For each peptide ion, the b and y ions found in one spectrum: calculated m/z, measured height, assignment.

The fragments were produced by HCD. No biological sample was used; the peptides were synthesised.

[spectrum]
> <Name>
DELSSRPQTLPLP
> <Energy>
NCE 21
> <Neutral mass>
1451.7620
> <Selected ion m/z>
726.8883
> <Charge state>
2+
ProductMz Height    ion
-----------------------------
116.0706  420       y1
245.0768  70        b2
326.2074  779       y3
358.1609  40        b3
439.2915  80        y4
445.1929  30        b4
507.7462  60        b9^2
564.2882  340       b10^2
604.8535  40        y11^2
612.8146  839       b11^2
669.3566  879       b12^2
688.3260  110       b6
765.4505  80        y7
913.4374  30        b8
1008.5837 30        y9
1014.4850 100       b9
1095.6157 60        y10
1127.5691 999       b10
1337.7059 320       b12

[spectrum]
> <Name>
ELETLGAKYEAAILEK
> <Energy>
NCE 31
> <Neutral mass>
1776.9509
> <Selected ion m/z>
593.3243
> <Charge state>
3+
ProductMz Height    ion
-----------------------------
147.1128  280       y1
243.1339  280       b2
276.1554  250       y2
372.1765  20        b3
389.2395  370       y3
502.3235  200       y4
532.8030  280       y9^2
568.3215  140       y10^2
573.3607  190       y5
596.8323  999       y11^2
644.3978  410       y6
653.3743  529       y12^2
703.8981  629       y13^2
768.4194  559       y14^2
773.4404  300       y7
824.9614  70        y15^2
936.5037  589       y8
1064.5986 110       y9
1192.6572 90        y11

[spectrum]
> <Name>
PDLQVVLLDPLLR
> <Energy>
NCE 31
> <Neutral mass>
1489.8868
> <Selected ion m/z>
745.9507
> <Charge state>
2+
ProductMz Height    ion
-----------------------------
175.1190  160       y1
213.0870  450       b2
288.2030  20        y2
326.1711  340       b3
454.2296  589       b4
498.3398  999       y4
553.2980  410       b5
613.3668  200       y5
652.3665  180       b6
726.4509  270       y6
765.4505  80        b7
839.5349  490       y7
878.5346  20        b8
938.6033  689       y8
993.5615  30        b9
1037.6718 380       y9
1165.7303 130       y10
1278.8143 40        y11
1393.8413 30        y12

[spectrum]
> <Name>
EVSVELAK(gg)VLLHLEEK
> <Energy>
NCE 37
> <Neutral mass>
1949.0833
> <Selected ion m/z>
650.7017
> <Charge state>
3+
ProductMz Height    ion
-----------------------------
147.1128  350       y1
229.1183  869       b2
276.1554  410       y2
316.1503  679       b3
405.1980  260       y3
441.2582  40        y7^2
490.7924  40        y8^2
518.2820  799       y4
611.8613  300       y9^2
647.3799  490       y10^2
648.3821  150       b11^2
655.3409  999       y5
657.3454  60        b6
703.9219  280       y11^2
768.4250  859       y6
861.4935  160       y14^2
881.5091  879       y7
980.5775  809       y8
1222.7155 270       y9
1293.7526 280       y10
1295.7570 80        b11

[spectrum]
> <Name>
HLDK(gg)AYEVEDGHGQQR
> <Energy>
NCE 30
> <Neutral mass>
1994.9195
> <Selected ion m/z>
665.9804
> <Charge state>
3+
ProductMz Height    ion
-----------------------------
175.1190  280       y1
251.1503  749       b2
313.1619  210       y5^2
341.6726  330       y6^2
366.1772  200       b3
399.1861  380       y7^2
463.7074  180       y8^2
486.2327  310       b7^2
488.2576  889       y4
513.2416  370       y9^2
577.7629  120       y10^2
600.2882  190       b9^2
608.3151  130       b4
625.3165  250       y5
659.2946  210       y11^2
679.3522  170       b5
682.3380  659       y6
694.8131  190       y12^2
797.3649  799       y7
815.8820  160       y13^2
873.3955  699       y14^2
926.4075  999       y8
929.9376  300       y15^2
971.4581  400       b7
1025.4760 440       y9
1070.5265 170       b8
1154.5184 160       y10
1317.5818 160       y11

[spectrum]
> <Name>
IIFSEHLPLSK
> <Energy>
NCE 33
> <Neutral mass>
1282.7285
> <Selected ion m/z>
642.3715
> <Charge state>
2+
ProductMz Height    ion
-----------------------------
147.1128  210       y1
227.1754  869       b2
234.1448  370       y2
347.2289  50        y3
347.7159  50        y6^2
374.2438  50        b3
412.2372  40        y7^2
444.2816  999       y4
455.7533  150       y8^2
461.2758  60        b4
529.2875  699       y9^2
557.3657  210       y5
585.8295  250       y10^2
590.3184  20        b5
694.4246  190       y6
727.3774  220       b6
823.4672  100       y7
840.4614  160       b7
910.4993  320       y8
937.5142  20        b8
1050.5983 40        b9
1057.5676 689       y9
1137.6302 20        b10
1170.6517 60        y10

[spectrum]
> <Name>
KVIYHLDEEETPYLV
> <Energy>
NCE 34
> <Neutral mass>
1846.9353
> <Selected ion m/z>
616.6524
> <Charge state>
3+
ProductMz Height    ion
-----------------------------
118.0863  569       y1
228.1707  70        b2
231.1703  659       y2
341.2547  90        b3
435.2476  60        b7^2
491.2864  60        y4
499.7689  80        b8^2
504.3181  60        b4
564.2902  360       b9^2
628.8115  609       b10^2
641.3770  160       b5
679.3353  999       b11^2
727.8618  370       b12^2
754.4610  140       b6
809.3934  70        b13^2
869.4880  130       b7
998.5306  90        b8
1127.5731 120       b9
1256.6157 140       b10
1357.6635 160       b11

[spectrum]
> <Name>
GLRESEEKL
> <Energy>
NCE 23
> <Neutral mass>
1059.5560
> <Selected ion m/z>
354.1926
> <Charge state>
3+
ProductMz Height    ion
-----------------------------
132.1019  70        y1
164.1106  40        b3^2
171.1128  100       b2
228.6319  20        b4^2
260.1969  140       y2
272.1479  60        b5^2
327.2139  100       b3
336.6692  20        b6^2
389.2395  270       y3
445.7325  999       y7^2
456.2565  120       b4
465.2380  70        b8^2
502.2746  90        y8^2
518.2820  140       y4
543.2885  120       b5
605.3141  80        y5
672.3311  40        b6
734.3567  10        y6
801.3737  30        b7